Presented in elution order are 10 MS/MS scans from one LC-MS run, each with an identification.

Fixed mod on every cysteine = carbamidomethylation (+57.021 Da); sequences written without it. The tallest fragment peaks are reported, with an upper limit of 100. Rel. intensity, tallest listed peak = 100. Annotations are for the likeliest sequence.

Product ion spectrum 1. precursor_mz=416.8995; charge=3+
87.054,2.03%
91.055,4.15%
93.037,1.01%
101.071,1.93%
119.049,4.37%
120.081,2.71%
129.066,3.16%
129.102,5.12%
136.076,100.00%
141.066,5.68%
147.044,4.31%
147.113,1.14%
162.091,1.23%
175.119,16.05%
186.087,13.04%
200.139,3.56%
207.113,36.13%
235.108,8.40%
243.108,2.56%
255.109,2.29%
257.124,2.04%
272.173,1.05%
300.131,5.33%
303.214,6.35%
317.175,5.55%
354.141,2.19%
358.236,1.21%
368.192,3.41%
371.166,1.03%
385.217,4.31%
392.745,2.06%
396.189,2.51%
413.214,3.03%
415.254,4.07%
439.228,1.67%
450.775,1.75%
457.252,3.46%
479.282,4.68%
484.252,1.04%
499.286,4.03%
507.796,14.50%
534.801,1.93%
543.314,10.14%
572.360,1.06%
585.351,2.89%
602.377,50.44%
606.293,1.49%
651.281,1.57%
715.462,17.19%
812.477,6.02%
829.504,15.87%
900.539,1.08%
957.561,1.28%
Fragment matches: {"imm. Y": 136.076, "y4": 602.377, "a2": 207.113, "y5": 715.462, "y1": 175.119, "y6": 829.504, "y9++": 507.796, "int(AN)": 186.087, "y10++": 543.314, "b2": 235.108, "y2": 303.214, "y6-NH3": 812.477, "int(GGAN)": 300.131, "y8++": 479.282, "y6++": 415.254, "y9-NH3++": 499.286, "y3-NH3++": 200.139, "int(AG)": 129.066, "y4-NH3": 585.351, "int(GAN)": 243.108, "int(AGGA)": 257.124, "imm. N": 87.054, "int(AG-CO)": 101.071, "y10-NH3++": 534.801, "y7++": 450.775, "y8": 957.561, "y5++": 358.236, "y7": 900.539}
Proposed peptide: YAGGANIWLKR - 99%
Mods: none
Molecular formula: C58H89N17O14
Monoisotopic mass: 1247.6775 Da
Cleavages seen: 9 of 10
Source protein: Tryptophan synthase (SMACR_08139, A0A8S8ZDN7)
Residues: 372-382

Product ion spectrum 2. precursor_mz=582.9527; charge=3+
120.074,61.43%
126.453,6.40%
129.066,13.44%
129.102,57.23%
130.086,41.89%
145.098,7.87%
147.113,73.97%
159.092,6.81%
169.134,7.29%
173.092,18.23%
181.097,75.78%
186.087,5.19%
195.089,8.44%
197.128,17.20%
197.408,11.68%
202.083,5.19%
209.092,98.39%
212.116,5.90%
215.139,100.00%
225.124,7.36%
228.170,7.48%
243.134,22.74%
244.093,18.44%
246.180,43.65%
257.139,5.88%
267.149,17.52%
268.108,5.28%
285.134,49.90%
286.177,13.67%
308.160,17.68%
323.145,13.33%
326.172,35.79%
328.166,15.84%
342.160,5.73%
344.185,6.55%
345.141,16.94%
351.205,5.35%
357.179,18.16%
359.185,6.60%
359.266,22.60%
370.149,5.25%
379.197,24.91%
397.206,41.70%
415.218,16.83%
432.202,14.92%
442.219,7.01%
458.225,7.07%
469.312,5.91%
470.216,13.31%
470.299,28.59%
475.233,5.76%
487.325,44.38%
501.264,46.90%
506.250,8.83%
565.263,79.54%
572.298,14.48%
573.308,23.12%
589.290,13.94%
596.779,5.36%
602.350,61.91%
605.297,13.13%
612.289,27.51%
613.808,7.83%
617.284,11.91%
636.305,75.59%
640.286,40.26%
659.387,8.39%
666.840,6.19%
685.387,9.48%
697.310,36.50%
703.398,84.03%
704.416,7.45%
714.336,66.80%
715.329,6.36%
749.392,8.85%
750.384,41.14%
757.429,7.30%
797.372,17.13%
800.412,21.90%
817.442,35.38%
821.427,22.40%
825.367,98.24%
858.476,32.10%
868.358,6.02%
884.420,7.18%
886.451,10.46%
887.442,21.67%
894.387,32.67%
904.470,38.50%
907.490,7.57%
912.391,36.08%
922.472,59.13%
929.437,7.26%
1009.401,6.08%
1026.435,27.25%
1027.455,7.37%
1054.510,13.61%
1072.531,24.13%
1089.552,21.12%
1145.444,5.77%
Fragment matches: {"b2-H2O": 209.092, "b7-H2O": 825.367, "y6": 703.398, "y1": 147.113, "int(PFFHGQ)": 714.336, "y5": 602.350, "y1-H2O": 129.102, "y4": 487.325, "y2": 246.180, "y1-NH3": 130.086, "b5-H2O": 640.286, "y8": 904.470, "b6-H2O": 697.310, "b8-H2O": 912.391, "y7": 817.442, "y4-NH3": 470.299, "b9-H2O": 1026.435, "y10-NH3": 1072.531, "y3": 359.266, "y7-NH3": 800.412, "y8-NH3": 887.442, "y10": 1089.552, "int(DQL)": 357.179, "int(TDQ)": 345.141, "int(FFH)": 432.202, "int(HGQ)": 323.145, "int(FHGQ)": 470.216, "y11-NH3++": 605.297, "y8-H2O": 886.451, "y6-H2O": 685.387, "y11++": 613.808, "y2-H2O": 228.170, "int(TDQL)": 458.225, "b6": 715.329, "y4-H2O": 469.312}
Proposed peptide: EPFFHGQSNTDQLVK - 99%
Mods: none
Molecular formula: C78H115N21O25
Monoisotopic mass: 1745.8373 Da
Cleavages seen: 11 of 14
Source protein: Casein kinase II subunit alpha (SMACR_02854, A0A8S8ZX55)
Residues: 223-237

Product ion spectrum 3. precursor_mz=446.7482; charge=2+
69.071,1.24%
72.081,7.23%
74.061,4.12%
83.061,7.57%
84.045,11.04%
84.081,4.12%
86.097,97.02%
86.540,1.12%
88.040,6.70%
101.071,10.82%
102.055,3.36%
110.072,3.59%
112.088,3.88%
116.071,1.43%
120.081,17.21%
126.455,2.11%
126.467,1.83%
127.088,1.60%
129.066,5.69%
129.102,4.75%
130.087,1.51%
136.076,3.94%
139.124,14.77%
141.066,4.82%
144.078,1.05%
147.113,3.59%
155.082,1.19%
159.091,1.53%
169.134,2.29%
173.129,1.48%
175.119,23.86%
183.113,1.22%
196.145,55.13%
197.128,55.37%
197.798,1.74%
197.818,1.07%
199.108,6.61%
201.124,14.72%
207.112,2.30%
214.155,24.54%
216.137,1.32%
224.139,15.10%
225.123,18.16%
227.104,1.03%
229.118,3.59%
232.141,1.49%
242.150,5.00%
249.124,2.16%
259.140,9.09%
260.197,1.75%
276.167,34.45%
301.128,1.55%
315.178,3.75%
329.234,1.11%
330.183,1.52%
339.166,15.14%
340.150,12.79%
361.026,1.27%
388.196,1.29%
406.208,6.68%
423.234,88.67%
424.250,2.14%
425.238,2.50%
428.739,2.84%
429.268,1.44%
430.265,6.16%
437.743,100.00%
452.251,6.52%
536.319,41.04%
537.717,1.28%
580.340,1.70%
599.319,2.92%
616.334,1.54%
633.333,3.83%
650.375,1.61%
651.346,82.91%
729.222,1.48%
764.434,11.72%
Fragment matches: {"p-H2O++": 437.743, "imm. L/I": 86.097, "y3": 423.234, "y5": 651.346, "y4": 536.319, "y2": 276.167, "a2": 214.155, "y1": 175.119, "b2-NH3": 225.123, "imm. F": 120.081, "b3-H2O": 339.166, "b2-H2O": 224.139, "int(LD-CO)": 201.124, "b3-NH3": 340.150, "y6": 764.434, "imm. Q-NH3": 84.045, "a1": 101.071, "y2-NH3": 259.140, "imm. D": 88.040, "y3-NH3": 406.208, "b4-H2O": 452.251, "b2": 242.150, "imm. T": 74.061, "imm. R-NH3": 112.088, "y5-H2O": 633.333, "int(LD)": 229.118, "b5-H2O": 599.319, "int(FT)": 249.124}
Proposed peptide: QLDLFTR - 99%
Mods: none
Molecular formula: C40H65N11O12
Monoisotopic mass: 891.4814 Da
Cleavages seen: 6 of 6
Source protein: Mannosyl-oligosaccharide glucosidase (SMACR_02453, A0A8S8ZVH8)
Residues: 471-477

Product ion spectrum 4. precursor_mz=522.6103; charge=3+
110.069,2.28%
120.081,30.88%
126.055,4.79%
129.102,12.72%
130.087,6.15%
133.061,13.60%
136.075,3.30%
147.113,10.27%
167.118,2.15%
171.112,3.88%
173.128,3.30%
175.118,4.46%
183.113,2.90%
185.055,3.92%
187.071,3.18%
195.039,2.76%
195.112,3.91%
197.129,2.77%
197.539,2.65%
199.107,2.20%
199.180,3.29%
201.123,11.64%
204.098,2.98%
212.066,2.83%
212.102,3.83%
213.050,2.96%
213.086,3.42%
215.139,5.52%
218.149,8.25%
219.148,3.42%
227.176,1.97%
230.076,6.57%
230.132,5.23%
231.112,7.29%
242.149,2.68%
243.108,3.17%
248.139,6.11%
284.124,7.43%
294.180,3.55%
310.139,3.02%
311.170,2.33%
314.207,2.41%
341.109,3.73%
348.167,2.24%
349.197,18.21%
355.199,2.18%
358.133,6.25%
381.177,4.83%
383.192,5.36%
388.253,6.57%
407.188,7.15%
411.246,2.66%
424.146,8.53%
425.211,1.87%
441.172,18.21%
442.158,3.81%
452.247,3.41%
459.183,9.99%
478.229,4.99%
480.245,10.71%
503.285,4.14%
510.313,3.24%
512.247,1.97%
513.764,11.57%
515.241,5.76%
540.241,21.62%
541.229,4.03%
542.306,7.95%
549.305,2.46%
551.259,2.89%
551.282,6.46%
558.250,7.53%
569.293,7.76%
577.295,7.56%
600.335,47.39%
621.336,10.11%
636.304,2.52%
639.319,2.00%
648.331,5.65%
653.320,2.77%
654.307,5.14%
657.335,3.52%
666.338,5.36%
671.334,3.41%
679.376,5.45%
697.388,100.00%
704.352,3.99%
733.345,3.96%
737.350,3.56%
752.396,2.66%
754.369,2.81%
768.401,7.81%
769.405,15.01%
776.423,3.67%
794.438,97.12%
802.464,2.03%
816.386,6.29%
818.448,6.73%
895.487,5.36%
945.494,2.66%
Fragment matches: {"y7": 697.388, "y8": 794.438, "y6": 600.335, "b5-H2O": 540.241, "y7++": 349.197, "b4-H2O": 441.172, "y1-H2O": 129.102, "y2-NH3": 201.123, "int(PPDAV)": 480.245, "y1": 147.113, "b4": 459.183, "y2": 218.149, "int(PPPDAV)": 577.295, "b5": 558.250, "int(PDA)": 284.124, "b2": 230.076, "y4": 388.253, "int(PPDAVA)": 551.282, "b3": 358.133, "y1-NH3": 130.087, "int(LT)": 215.139, "y7-H2O": 679.376, "int(PDAV)": 383.192, "y9": 895.487, "b6-NH3": 654.307, "int(PPPDA)": 478.229, "int(PPDA)": 381.177, "y5": 503.285, "b5-NH3": 541.229, "int(PP)": 195.112, "int(AV)": 171.112, "b4-NH3": 442.158, "b3-NH3": 341.109, "y8-H2O": 776.423, "int(PD)": 213.086, "b6": 671.334, "int(DA)": 187.071, "int(NQ)": 243.108, "int(PPD)": 310.139, "b2-NH3": 213.050, "b2-H2O": 212.066, "b7-H2O": 754.369, "int(LT-H2O)": 197.129, "b6-H2O": 653.320, "int(AVA)": 242.149, "int(TVL)": 314.207, "int(TP)": 199.107, "int(PP-CO)": 167.118}
Proposed peptide: DNQTVLTPPPDAVAK - 99%
Mods: none
Molecular formula: C68H112N18O24
Monoisotopic mass: 1564.8097 Da
Cleavages seen: 12 of 14
Source protein: Uncharacterized protein (SMACR_06600, A0A8S8ZTU3)
Residues: 40-54

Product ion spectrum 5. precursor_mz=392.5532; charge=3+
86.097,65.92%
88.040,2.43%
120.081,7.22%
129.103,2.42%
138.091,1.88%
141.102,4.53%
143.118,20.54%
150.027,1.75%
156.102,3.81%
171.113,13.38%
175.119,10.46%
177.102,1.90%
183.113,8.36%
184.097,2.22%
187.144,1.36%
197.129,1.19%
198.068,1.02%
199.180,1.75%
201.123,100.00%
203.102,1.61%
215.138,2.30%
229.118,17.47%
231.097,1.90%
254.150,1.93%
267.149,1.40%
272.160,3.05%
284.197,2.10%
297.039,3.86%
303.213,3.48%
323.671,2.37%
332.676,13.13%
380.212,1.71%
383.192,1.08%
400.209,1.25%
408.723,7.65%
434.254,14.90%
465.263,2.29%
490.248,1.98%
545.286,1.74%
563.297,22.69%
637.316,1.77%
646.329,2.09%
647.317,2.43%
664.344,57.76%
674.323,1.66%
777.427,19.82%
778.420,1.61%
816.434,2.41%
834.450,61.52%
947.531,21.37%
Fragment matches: {"a2": 201.123, "imm. L/I": 86.097, "y7": 834.450, "y5": 664.344, "y4": 563.297, "y8": 947.531, "int(LG-CO)": 143.118, "y6": 777.427, "b2": 229.118, "y3": 434.254, "int(LG)": 171.113, "y5++": 332.676, "y1": 175.119, "y7-H2O++": 408.723, "y2": 303.213, "int(GLT)": 272.160, "y5-NH3": 647.317, "a1": 88.040, "y7-H2O": 816.434, "y5-H2O++": 323.671, "int(LT)": 215.138, "y8-H2O++": 465.263, "int(LLG)": 284.197, "y5-H2O": 646.329, "int(GLT-H2O)": 254.150, "int(TE)": 231.097, "y4-H2O": 545.286, "y6-H2O++": 380.212, "int(TE-CO)": 203.102, "int(LT-CO)": 187.144, "int(LT-H2O)": 197.129}
Proposed peptide: DLLGLTEMKR - 99%
Mods: none
Molecular formula: C50H90N14O16S
Monoisotopic mass: 1174.6380 Da
Cleavages seen: 8 of 9
Source protein: Importin N-terminal domain-containing protein (SMACR_02502, A0A8S8ZG42)
Residues: 521-530

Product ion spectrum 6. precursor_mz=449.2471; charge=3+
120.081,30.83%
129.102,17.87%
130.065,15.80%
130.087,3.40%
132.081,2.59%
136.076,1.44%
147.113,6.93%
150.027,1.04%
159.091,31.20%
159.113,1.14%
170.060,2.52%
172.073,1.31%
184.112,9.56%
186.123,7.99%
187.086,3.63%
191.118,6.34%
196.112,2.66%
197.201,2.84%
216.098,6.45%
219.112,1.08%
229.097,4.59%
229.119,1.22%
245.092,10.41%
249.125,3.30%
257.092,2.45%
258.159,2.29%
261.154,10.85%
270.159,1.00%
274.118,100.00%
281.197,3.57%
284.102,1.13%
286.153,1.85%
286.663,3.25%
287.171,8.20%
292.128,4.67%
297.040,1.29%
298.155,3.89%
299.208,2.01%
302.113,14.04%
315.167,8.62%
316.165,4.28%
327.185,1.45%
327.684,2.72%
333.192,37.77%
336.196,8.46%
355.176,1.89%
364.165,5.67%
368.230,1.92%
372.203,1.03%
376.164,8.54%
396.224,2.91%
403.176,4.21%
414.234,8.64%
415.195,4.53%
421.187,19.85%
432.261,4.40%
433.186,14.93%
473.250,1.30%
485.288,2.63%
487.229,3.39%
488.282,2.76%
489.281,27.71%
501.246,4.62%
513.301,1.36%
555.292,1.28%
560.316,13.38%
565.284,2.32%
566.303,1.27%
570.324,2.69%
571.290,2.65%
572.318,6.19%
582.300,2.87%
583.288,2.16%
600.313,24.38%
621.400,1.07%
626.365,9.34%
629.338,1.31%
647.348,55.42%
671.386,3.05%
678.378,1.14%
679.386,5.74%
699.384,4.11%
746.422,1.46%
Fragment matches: {"y6": 647.348, "y2": 333.192, "imm. W": 159.091, "y4": 489.281, "b5": 600.313, "y1-H2O": 129.102, "y5": 560.316, "b4": 414.234, "int(VSAG)": 315.167, "b2": 186.123, "y1": 147.113, "int(SAG)": 216.098, "a5": 572.318, "int(LDW)": 415.195, "y3": 432.261, "y2-NH3": 316.165, "b6": 699.384, "b3-H2O": 281.197, "y1-NH3": 130.087, "a6": 671.386, "b4-H2O": 396.224, "b5-H2O": 582.300, "b5-NH3": 583.288, "b3": 299.208, "y7": 746.422, "y6-H2O": 629.338}
Proposed peptide: GKLDWVSAGVWK - 99%
Mods: none
Molecular formula: C64H96N16O16
Monoisotopic mass: 1344.7190 Da
Cleavages seen: 10 of 11
Source protein: SPRY domain-containing protein (SMACR_00196, A0A8S9A6K9)
Residues: 281-292

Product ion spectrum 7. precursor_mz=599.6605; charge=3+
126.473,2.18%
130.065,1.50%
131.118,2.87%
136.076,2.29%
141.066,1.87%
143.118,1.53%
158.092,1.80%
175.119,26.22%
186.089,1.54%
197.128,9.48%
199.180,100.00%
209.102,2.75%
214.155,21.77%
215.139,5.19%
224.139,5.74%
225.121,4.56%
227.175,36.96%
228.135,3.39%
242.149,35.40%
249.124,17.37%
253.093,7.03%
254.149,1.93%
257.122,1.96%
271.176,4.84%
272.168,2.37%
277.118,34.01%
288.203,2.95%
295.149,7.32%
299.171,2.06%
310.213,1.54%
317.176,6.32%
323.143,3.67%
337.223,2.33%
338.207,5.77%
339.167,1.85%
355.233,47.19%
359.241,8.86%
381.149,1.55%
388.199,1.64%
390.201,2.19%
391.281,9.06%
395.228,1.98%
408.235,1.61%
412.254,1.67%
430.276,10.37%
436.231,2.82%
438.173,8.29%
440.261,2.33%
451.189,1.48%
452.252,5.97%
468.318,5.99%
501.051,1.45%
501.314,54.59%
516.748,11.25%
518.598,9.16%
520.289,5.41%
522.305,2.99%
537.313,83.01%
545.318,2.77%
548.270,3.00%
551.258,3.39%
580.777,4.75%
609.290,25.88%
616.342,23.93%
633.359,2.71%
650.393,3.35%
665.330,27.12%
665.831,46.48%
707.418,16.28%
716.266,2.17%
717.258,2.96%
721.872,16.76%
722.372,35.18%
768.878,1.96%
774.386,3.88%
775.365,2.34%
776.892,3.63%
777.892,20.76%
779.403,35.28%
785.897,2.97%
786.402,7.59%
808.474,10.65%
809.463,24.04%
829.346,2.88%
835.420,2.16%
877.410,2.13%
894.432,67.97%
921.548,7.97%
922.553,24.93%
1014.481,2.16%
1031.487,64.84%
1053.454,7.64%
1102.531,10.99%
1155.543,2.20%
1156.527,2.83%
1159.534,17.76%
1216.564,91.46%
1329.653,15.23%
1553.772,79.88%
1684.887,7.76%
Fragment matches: {"a2": 199.180, "y12": 1216.564, "y15-NH3": 1553.772, "y8": 894.432, "y9": 1031.487, "y5": 501.314, "b3": 355.233, "b2": 227.175, "int(LQ)": 242.149, "y7": 779.403, "y13++": 665.330, "y1": 175.119, "y6": 616.342, "int(LQ-CO)": 214.155, "y14++": 721.872, "y13": 1329.653, "y10": 1102.531, "y4": 430.276, "y3": 359.241, "int(HD)": 253.093, "b4": 468.318, "b3-NH3": 338.207, "y2-NH3": 271.176, "y15-H2O++": 776.892, "int(LGG)": 228.135, "y15++": 785.897, "y2": 288.203, "int(AH)": 209.102, "b3-H2O": 337.223, "imm. Y": 136.076, "y7++": 390.201, "y8-NH3": 877.410, "int(LGGA)": 299.171, "y1-NH3": 158.092, "int(QLLG)": 412.254, "int(GAHD)": 381.149, "int(GGA)": 186.089}
Proposed peptide: LLQLLGGAHDYDAAAIR - 99%
Mods: none
Molecular formula: C80H129N23O24
Monoisotopic mass: 1795.9581 Da
Cleavages seen: 14 of 16
Source protein: CNH domain-containing protein (SMACR_04462, A0A8S9A021)
Residues: 1011-1027

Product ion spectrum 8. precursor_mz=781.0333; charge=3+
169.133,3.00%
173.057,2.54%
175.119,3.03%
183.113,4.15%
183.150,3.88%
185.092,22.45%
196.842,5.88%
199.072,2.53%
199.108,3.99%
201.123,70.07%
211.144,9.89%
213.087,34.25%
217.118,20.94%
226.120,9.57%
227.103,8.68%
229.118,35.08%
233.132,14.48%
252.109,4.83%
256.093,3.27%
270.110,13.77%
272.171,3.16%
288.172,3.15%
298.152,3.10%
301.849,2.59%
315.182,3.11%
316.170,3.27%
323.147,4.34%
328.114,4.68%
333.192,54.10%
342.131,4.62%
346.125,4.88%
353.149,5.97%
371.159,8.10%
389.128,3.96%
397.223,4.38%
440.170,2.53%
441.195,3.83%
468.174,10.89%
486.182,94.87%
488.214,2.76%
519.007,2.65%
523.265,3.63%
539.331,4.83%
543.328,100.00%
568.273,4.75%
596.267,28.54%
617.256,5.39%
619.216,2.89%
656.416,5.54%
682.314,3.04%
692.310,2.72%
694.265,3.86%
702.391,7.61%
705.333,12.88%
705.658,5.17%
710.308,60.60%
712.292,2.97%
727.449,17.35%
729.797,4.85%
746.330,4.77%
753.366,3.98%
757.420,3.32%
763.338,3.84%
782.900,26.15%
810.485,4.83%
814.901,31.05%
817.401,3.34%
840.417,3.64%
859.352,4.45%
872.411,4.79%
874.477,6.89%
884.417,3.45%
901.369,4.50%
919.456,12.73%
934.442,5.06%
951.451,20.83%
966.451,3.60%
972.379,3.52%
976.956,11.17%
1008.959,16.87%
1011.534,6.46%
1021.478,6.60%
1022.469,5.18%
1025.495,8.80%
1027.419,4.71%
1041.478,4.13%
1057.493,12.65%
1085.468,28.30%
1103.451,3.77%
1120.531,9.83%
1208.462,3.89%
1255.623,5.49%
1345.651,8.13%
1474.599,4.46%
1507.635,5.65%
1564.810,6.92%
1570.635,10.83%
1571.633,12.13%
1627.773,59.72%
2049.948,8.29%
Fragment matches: {"y4": 543.328, "int(PDGTD)": 486.182, "a2": 201.123, "y13": 1627.773, "y2": 333.192, "b2": 229.118, "y6": 727.449, "int(PDG)": 270.110, "int(PDGT)": 371.159, "y7": 874.477, "y8": 1011.534, "y5": 656.416, "int(PEFNE)": 617.256, "y7-CH4SO": 810.485, "int(EPD)": 342.131, "int(PLW)": 397.223, "int(DGTD)": 389.128, "b4": 441.195, "y2-NH3": 316.170, "y4++": 272.171, "y2-H2O": 315.182, "int(PEFN)": 488.214}
Proposed peptide: VEPDGTDPEFNEHM[Oxidation]ALPLWK - 90%
Mods: oxidation on M14
Molecular formula: C105H153N25O34S
Monoisotopic mass: 2340.0732 Da
Cleavages seen: 9 of 19
Source protein: SAM-dependent MTase RsmB/NOP-type domain-containing protein (SMACR_01688, A0A8S9A375)
Residues: 778-797

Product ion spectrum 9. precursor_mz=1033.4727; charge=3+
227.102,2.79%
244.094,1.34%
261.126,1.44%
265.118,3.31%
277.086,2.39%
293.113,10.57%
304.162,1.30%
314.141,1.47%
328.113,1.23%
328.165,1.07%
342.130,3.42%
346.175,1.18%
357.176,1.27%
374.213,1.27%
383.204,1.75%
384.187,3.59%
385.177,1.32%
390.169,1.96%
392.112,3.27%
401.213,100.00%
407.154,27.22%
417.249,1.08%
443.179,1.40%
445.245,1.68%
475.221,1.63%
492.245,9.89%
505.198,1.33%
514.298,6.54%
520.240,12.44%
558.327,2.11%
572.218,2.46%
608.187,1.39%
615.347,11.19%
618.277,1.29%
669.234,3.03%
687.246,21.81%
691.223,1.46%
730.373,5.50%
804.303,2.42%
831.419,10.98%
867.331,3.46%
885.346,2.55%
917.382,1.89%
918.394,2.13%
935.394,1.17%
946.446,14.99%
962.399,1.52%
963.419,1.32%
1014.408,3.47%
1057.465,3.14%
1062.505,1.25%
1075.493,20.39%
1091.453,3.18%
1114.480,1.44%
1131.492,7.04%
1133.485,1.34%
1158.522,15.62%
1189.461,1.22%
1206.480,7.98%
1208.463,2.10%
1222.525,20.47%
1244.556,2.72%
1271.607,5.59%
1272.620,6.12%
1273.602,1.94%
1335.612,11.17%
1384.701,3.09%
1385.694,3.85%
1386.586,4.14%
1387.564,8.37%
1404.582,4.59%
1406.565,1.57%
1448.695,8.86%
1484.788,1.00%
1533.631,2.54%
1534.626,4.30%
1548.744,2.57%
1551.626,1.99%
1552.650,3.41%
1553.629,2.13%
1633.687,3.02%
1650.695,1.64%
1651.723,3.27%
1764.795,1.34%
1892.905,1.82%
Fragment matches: {"y3": 401.213, "b3": 407.154, "int(PEDTED)": 687.246, "y10": 1222.525, "y9": 1075.493, "y10-CH4SO": 1158.522, "y8": 946.446, "b4": 520.240, "y5": 615.347, "y11": 1335.612, "y7": 831.419, "b2": 293.113, "a4": 492.245, "y12": 1448.695, "b12-NH3": 1387.564, "b10": 1206.480, "y4": 514.298, "y11-CH4SO M+1": 1272.620, "y11-CH4SO": 1271.607, "y6": 730.373, "b12": 1404.582, "b13-NH3": 1534.626, "y12-CH4SO M+1": 1385.694, "y3-NH3": 384.187, "int(PED)": 342.130, "a2": 265.118, "int(M[Oxidation]ED)": 392.112, "b9": 1091.453, "y12-CH4SO": 1384.701, "b14-NH3": 1633.687, "int(PE)": 227.102, "b13-H2O": 1533.631, "int(PEDTE)": 572.218, "int(M[Oxidation]E)": 277.086, "int(PTFVL)": 558.327, "int(LM[Oxidation]E)": 390.169, "y3-H2O": 383.204, "int(PTFV)": 445.245, "b8": 962.399, "int(LM[Oxidation])": 261.126, "int(PEDT)": 443.179, "int(EN)": 244.094, "int(LM[Oxidation]ED)": 505.198, "y2": 304.162, "y6-NH3++": 357.176, "int(LLM[Oxidation])": 374.213, "b10-NH3": 1189.461, "int(PTF)": 346.175, "int(PTF-H2O)": 328.165}
Proposed peptide: YENLPEDTEDPTFVLLM[Oxidation]EDTDTIPER - 99%
Mods: oxidation on M17
Molecular formula: C134H204N30O52S
Monoisotopic mass: 3097.3962 Da
Cleavages seen: 18 of 25
Source protein: Importin N-terminal domain-containing protein (SMACR_03497, A0A8S8ZF36)
Residues: 428-453

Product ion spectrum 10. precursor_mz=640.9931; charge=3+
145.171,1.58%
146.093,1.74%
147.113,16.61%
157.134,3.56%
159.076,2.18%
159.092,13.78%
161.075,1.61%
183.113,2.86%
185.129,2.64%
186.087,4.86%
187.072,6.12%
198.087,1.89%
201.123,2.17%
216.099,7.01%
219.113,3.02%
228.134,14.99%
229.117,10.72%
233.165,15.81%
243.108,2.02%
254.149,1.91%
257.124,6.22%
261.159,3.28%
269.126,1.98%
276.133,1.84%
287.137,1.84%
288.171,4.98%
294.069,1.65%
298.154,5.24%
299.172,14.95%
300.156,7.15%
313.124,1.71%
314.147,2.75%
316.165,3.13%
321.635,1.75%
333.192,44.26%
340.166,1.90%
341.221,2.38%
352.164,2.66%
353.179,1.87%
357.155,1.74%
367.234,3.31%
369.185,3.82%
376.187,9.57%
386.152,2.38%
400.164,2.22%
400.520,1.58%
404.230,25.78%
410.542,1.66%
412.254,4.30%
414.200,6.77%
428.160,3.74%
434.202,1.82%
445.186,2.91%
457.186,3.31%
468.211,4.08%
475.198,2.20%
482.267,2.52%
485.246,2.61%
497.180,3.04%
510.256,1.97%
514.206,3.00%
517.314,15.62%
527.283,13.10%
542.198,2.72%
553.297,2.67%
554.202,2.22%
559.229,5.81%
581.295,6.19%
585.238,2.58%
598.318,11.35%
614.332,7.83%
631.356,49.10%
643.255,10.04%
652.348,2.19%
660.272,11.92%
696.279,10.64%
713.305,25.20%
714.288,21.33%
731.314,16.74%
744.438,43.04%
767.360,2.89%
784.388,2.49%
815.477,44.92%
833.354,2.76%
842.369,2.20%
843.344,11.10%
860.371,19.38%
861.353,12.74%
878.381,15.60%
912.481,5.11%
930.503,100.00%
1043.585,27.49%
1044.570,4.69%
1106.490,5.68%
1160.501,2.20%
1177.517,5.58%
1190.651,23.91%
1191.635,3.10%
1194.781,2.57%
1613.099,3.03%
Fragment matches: {"y8": 930.503, "y5": 631.356, "y7": 815.477, "y2": 333.192, "y6": 744.438, "y9": 1043.585, "y3": 404.230, "b8-H2O": 713.305, "y10": 1190.651, "b8-NH3": 714.288, "b9-H2O": 860.371, "b8": 731.314, "y1": 147.113, "int(FL-CO)": 233.165, "y4": 517.314, "b9": 878.381, "int(LN)": 228.134, "int(ALN)": 299.172, "imm. W": 159.092, "b9-NH3": 861.353, "b7": 660.272, "int(LD)": 229.117, "b7-NH3": 643.255, "int(FLD)": 376.187, "y5-NH3": 614.332, "int(LDA)": 300.156, "int(NT)": 216.099, "int(DALN)": 414.200, "b3": 257.124, "int(DA)": 187.072, "b6": 559.229, "b11": 1106.490, "int(GQ)": 186.087, "int(ALNL)": 412.254, "b5-NH3": 428.160, "int(AL-CO)": 157.134, "int(FL)": 261.159, "y2-NH3": 316.165, "int(AF)": 219.113, "b5": 445.186, "b4": 314.147, "b6-NH3": 542.198, "int(AL)": 185.129, "b12-NH3": 1160.501, "int(DA-CO)": 159.076, "int(LD-CO)": 201.123, "int(GQG)": 243.108, "int(NTA-H2O)": 269.126, "int(NT-H2O)": 198.087, "int(NTA)": 287.137, "int(NTAF)": 434.202}
Proposed peptide: AGQGMNTAFLDALNLAWK - 99%
Mods: none
Molecular formula: C86H133N23O25S
Monoisotopic mass: 1919.9564 Da
Cleavages seen: 15 of 17
Source protein: Phenol 2-monooxygenase (SMACR_06784, A0A8S8ZNQ0)
Residues: 321-338

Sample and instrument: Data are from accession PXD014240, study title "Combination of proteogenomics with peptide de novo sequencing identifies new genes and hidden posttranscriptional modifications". Organism: Sordaria macrospora. Sample details: strain: R19027 (wild type); genotype: wild type; genome: PRJNA391581; material: mycelium; time: 7 days; medium: BMM liquid medium; method: trypsin digestion, pH 8. Cleavage enzyme: trypsin.